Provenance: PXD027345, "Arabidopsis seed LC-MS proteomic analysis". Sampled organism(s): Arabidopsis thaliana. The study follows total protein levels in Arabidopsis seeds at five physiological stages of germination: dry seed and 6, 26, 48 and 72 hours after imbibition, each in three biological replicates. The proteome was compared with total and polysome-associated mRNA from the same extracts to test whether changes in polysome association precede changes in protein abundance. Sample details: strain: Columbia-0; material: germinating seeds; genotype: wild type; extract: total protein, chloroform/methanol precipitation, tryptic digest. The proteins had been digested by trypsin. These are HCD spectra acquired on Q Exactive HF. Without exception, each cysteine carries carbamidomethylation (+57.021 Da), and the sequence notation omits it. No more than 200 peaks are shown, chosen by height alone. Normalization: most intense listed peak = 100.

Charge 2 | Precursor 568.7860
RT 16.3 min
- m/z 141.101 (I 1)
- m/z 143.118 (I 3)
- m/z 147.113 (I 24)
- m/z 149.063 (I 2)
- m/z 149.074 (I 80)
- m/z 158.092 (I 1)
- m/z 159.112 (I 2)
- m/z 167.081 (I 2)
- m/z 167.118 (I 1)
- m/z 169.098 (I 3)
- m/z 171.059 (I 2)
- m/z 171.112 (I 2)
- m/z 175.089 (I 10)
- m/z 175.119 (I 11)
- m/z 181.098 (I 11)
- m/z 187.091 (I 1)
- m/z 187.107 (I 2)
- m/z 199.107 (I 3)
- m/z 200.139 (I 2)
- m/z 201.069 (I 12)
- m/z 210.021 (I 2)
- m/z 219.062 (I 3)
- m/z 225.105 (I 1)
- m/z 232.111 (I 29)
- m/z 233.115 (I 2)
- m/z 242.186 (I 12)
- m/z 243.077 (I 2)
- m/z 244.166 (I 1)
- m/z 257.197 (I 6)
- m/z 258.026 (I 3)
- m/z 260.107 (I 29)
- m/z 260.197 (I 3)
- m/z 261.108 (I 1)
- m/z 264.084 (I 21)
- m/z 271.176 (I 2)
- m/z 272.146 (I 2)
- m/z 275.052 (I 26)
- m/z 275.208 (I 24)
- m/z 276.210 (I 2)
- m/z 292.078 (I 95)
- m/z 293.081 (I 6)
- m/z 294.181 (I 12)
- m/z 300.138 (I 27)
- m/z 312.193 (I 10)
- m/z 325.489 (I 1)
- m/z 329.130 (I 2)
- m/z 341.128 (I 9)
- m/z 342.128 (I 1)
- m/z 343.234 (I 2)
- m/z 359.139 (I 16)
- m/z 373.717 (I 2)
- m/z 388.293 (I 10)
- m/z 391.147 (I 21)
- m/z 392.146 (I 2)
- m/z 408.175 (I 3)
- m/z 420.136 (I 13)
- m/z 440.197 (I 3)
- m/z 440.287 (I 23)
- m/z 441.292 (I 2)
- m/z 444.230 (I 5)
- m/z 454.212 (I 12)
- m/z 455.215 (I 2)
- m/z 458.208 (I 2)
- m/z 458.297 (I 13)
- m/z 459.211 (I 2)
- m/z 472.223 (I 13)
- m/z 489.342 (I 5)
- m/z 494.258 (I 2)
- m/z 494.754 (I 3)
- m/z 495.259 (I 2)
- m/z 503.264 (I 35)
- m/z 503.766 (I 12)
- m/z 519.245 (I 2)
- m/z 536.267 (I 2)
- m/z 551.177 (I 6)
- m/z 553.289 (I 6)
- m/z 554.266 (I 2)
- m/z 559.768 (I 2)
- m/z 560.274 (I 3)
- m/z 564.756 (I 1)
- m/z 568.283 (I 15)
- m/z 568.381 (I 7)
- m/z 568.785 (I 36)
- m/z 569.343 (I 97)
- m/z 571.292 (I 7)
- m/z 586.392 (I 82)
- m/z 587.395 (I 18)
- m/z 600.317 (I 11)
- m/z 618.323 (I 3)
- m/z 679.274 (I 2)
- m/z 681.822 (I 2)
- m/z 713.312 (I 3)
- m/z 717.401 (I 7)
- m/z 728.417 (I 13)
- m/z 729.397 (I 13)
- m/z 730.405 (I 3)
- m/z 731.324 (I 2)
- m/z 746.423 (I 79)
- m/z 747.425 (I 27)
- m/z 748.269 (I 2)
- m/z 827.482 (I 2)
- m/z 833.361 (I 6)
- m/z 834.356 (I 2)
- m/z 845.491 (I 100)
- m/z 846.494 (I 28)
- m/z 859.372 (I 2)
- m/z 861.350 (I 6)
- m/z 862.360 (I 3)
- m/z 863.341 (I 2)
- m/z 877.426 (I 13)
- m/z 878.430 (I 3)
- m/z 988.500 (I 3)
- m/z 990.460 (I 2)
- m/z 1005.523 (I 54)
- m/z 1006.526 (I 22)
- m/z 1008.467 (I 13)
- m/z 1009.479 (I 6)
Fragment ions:
m/z 147.11: y(1)
m/z 275.21: y(2)
m/z 388.29: y(3)
m/z 489.34: y(4)
m/z 586.39: y(5)
m/z 746.42: y(6)
m/z 373.72: y(6)++
m/z 845.49: y(7)
m/z 1005.52: y(8)
m/z 503.26: y(8)++
m/z 292.08: b(2)
m/z 391.15: b(3)
m/z 551.18: b(4)
m/z 990.46: b(8)
m/z 257.20: y(2)-H2O
m/z 728.42: y(6)-H2O
m/z 729.40: y(6)-NH3
m/z 827.48: y(7)-H2O
m/z 988.50: y(8)-NH3
m/z 494.26: y(8)-H2O++
m/z 494.75: y(8)-NH3++
m/z 264.08: a(2)
m/z 560.27: p-NH3++
m/z 568.79: p++
m/z 171.11: int. PT-CO
m/z 181.10: int. PT-H2O
m/z 199.11: int. PT
m/z 232.11: int. CV-CO
m/z 242.19: int. LK
m/z 260.11: int. CV
m/z 294.18: int. PTL-H2O
m/z 312.19: int. PTL
m/z 341.13: int. CPT-H2O
m/z 343.23: int. TLK
m/z 359.14: int. CPT
m/z 420.14: int. CVC
m/z 440.29: int. PTLK
m/z 458.21: int. VCPT
m/z 472.22: int. CPTL
m/z 233.12: int. CV-CO isotope
m/z 261.11: int. CV isotope
m/z 276.21: y(2) isotope
m/z 293.08: b(2) isotope
m/z 392.15: b(3) isotope
m/z 441.29: int. PTLK isotope
m/z 495.26: y(8)-NH3++ isotope
m/z 503.77: y(8)++ isotope
m/z 587.40: y(5) isotope
m/z 730.41: y(6)-NH3 isotope
m/z 747.43: y(6) isotope
m/z 846.49: y(7) isotope
m/z 1006.53: y(8) isotope
ID: MCVCPTLKK, 0.99
PTMs: only the fixed ones; Chemical formula: C47H85N13O13S3; Precursor mass error: +2.0 ppm; Cleavages seen: 8 of 8; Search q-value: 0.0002; Organism: Arabidopsis thaliana; Precursor neutral mass: 1135.557 Da; Stretches of unproven order: none